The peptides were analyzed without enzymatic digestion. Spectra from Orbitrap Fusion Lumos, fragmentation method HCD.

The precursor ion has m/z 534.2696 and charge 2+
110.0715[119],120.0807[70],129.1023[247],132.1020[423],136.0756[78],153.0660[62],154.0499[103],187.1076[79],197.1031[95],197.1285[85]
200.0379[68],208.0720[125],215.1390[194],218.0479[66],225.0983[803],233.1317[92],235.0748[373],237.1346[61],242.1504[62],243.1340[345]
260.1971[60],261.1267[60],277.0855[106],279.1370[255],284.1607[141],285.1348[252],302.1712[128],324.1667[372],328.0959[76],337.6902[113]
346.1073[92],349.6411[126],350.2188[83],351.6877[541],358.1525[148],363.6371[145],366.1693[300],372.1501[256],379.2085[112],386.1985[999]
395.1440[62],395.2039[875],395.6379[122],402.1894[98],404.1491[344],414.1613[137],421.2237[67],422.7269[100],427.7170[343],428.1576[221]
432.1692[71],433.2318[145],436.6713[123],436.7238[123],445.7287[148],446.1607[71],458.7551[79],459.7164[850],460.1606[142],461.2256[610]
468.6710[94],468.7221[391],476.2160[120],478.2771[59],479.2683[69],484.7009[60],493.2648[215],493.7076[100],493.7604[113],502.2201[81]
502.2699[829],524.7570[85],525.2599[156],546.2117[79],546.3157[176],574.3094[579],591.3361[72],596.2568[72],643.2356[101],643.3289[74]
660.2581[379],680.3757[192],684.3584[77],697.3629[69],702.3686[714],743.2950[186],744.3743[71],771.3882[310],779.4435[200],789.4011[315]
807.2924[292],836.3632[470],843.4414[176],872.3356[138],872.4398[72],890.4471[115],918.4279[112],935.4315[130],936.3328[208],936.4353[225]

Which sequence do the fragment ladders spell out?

The 2+ precursor at m/z 534.2696 corresponds to a neutral mass of 1066.525 Da.

We read the y series from the C-terminus, starting from water plus a proton (19.018):
y1 132.1020: +113.0842 = L/I
y2 279.1370: +147.0350 = M(+15.99)
y3 366.1693: +87.0323 = S
y(n) 744.3743: +378.2050 = residues not identified by this step
y(n) 843.4414: +99.0671 = V
MH+ exceeds the last y ion by 224.09, corresponding to tentatively H + S, order unknown

From a start of one proton (1.007), the b ions read from the N-terminal end:
b2 225.0983: +224.0910 = tentatively H + S, order unknown
b3 324.1667: +99.0684 = V
b4 461.2256: +137.0589 = H
b5 574.3094: +113.0838 = L/I
b6 702.3686: +128.0592 = Q
b7 789.4011: +87.0325 = S
b8 936.4353: +147.0342 = M(+15.99)
How far from the last b ion to MH+ minus water? 113.09 = L/I

The steps fix [224.0910]VHLQSM[Oxidation]L, where a mass stands for residues that they leave open. L = Leu or Ile.

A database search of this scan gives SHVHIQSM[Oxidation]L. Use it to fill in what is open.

The gap of 224.0910 is SH, calculated 224.091.
Its calculated mass is 1066.523 Da, and the precursor gives 1066.525.

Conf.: 99%
What each peak is: [(132.1020, "y1"), (279.1370, "y2"), (366.1693, "y3"), (744.3743, "y6"), (843.4414, "y7"), (225.0983, "b2"), (324.1667, "b3"), (461.2256, "b4"), (574.3094, "b5"), (702.3686, "b6"), (351.6877, "b6(2+)"), (789.4011, "b7"), (395.2039, "b7(2+)"), (936.4353, "b8"), (468.7221, "b8(2+)"), (215.1390, "y2-CH4SO"), (261.1267, "y2-H2O"), (302.1712, "y3-CH4SO"), (476.2160, "y4-H2O"), (680.3757, "y6-CH4SO"), (779.4435, "y7-CH4SO"), (684.3584, "b6-H2O"), (771.3882, "b7-H2O"), (386.1985, "b7-H2O(2+)"), (872.4398, "b8-CH4SO"), (918.4279, "b8-H2O"), (459.7164, "b8-H2O(2+)"), (197.1031, "a2"), (433.2318, "a4"), (546.3157, "a5"), (502.2699, "p-CH4SO(2+)"), (525.2599, "p-H2O(2+)"), (235.0748, "internal SM[Oxidation]"), (237.1346, "internal HV"), (242.1504, "internal IQ"), (350.2188, "internal VHI"), (379.2085, "internal HIQ"), (478.2771, "internal VHIQ"), (110.0715, "Imm-H")]